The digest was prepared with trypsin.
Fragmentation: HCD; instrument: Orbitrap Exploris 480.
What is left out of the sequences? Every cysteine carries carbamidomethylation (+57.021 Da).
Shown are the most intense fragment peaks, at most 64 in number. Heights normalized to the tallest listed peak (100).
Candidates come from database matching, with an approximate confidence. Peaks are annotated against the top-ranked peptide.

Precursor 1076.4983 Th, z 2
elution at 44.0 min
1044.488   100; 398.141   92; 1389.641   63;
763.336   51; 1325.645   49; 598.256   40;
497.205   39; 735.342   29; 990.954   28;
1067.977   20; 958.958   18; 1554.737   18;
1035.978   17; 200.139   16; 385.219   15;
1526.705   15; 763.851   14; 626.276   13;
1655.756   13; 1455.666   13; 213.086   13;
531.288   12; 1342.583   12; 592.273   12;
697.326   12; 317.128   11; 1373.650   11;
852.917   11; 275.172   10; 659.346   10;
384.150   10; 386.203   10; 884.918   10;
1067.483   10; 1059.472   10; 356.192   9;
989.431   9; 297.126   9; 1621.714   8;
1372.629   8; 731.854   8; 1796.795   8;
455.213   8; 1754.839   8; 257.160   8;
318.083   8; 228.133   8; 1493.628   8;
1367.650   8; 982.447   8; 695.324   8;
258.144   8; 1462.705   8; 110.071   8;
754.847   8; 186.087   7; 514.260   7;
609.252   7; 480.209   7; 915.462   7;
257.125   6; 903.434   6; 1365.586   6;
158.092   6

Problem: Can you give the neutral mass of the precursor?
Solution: M = (m/z − 1.00728) × 2 = 2150.982 Da.

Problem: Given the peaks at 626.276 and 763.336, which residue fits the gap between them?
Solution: A difference of 137.060 is observed; it matches histidine (H), residue mass 137.059.

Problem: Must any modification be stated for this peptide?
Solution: Yes, namely oxidation on M11.

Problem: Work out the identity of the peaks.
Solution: y2 +QK 275.172; y4 +QQ 531.288; y5 +Q 659.346; y7 +QQ 915.462; y11 1389.641; y11++ 695.324; y12 +H 1526.705; y12++ 763.851; y13 +E 1655.756; y14++ +I 884.918; y16++ +PD 990.954; b4 384.150; b6 +IE 626.276; b7 +H 763.336; b9 +PE 989.431; b13 1493.628; y2-H2O 257.160; y2-NH3 258.144; y3-H2O 385.219; y3-NH3 386.203; y4-NH3 514.260; y11-CH4SO 1325.645; y12-CH4SO 1462.705; y12-CH4SO++ 731.854; y12-H2O++ 754.847; y14-CH4SO++ 852.917; y16-CH4SO++ 958.958; y16-NH3++ 982.447; b5-NH3 480.209; b6-NH3 609.252; a7 735.342; precursor-CH4SO++ 1044.488; precursor-H2O++ 1067.483; precursor-NH3++ 1067.977; internal PDIE 455.213; internal PDIEH 592.273; Imm-H 110.071

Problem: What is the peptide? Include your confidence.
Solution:
#1 GNPDIEHPETM(ox)QQQQQQK (confidence 0.90)

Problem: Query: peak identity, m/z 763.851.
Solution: m/z 763.851 is due to y12++, that is, the last 12 residues (HPETMQQQQQQK), charge 2+.

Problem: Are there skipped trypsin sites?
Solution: Missed cleavages: none.

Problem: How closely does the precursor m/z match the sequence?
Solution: The theoretical value, m/z 1076.4898, yields a relative error of +7.9 ppm.

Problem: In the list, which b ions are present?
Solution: b4, b6, b7, b9 and b13.